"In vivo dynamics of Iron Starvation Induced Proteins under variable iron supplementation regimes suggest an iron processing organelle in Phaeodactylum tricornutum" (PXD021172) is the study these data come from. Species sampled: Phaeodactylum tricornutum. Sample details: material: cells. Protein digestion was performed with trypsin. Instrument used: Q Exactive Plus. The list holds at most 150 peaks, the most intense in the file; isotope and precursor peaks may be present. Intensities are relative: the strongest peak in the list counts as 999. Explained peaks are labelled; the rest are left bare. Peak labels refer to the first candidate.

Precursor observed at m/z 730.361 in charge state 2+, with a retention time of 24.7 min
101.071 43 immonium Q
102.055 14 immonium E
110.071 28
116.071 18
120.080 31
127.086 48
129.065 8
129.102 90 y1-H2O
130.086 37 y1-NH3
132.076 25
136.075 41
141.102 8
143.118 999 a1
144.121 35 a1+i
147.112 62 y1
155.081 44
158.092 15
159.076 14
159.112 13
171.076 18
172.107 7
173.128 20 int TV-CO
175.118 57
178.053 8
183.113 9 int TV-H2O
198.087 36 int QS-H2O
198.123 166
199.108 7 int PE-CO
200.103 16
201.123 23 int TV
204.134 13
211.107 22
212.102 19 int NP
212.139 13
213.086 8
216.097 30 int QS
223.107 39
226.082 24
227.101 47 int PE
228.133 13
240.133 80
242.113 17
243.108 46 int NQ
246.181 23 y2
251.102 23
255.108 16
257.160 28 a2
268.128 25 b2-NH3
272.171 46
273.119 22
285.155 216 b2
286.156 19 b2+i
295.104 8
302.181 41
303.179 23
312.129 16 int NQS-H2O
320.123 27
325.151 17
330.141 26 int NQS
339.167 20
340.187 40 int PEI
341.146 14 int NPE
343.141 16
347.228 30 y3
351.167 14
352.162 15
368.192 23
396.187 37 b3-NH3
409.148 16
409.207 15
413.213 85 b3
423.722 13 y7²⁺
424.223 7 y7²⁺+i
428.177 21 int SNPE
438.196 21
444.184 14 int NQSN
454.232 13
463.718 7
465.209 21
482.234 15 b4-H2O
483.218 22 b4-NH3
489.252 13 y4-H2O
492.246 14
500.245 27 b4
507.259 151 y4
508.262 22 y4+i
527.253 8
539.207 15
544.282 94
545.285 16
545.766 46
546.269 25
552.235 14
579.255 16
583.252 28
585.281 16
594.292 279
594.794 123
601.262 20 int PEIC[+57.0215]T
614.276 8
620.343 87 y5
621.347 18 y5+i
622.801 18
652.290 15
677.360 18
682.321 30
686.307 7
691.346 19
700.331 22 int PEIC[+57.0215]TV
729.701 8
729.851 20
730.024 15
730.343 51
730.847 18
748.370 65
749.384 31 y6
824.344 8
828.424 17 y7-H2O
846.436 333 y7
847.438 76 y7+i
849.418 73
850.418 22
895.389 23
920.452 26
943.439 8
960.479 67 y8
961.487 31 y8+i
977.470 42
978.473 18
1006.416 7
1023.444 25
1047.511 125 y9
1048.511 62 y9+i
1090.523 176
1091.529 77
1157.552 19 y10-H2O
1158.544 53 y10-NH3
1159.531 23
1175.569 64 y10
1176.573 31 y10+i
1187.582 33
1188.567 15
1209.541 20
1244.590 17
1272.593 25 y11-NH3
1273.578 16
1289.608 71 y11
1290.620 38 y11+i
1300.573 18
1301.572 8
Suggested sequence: [+57.0215]-INQSNPEIC[+57.0215]TVK, probability 65%
Neutral mass: 1458.707 Da